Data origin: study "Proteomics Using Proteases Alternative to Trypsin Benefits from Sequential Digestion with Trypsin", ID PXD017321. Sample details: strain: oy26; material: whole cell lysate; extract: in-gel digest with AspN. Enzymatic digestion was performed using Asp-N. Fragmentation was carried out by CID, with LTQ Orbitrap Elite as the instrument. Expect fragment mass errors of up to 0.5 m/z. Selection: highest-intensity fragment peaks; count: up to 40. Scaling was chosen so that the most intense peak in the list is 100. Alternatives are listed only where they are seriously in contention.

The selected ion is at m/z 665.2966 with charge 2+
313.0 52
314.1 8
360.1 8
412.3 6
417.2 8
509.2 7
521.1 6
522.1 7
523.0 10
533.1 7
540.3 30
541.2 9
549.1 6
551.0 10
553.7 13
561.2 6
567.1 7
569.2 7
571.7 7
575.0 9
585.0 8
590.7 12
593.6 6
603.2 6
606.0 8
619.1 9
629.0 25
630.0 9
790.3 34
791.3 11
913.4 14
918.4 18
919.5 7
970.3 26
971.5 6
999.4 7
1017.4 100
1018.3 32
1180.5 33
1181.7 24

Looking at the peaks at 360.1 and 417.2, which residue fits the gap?
The gap equals 57.1 and corresponds to glycine (G), which has a residue mass of 57.0.

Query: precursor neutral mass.
It comes to 1328.579 Da, via (m/z − 1.00728) × 2.

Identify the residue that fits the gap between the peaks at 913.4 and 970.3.
Observed 56.9, residue mass 57.0, matched to glycine (G).

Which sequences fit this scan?
DMLGPFEQVYM [0.99]

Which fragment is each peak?
- 313.0: y2 +YM
- 412.3: y3 +V
- 540.3: y4 +Q
- 913.4: y7 +PFE
- 970.3: y8 +G
- 360.1: b3 +DML
- 417.2: b4 +G
- 790.3: b7 +PFE
- 918.4: b8 +Q
- 1017.4: b9 +V
- 1180.5: b10 +Y
- 522.1: y4-18
- 999.4: b9-18
- 541.2: y4 13C
- 791.3: b7 13C
- 919.5: b8 13C
- 1018.3: b9 13C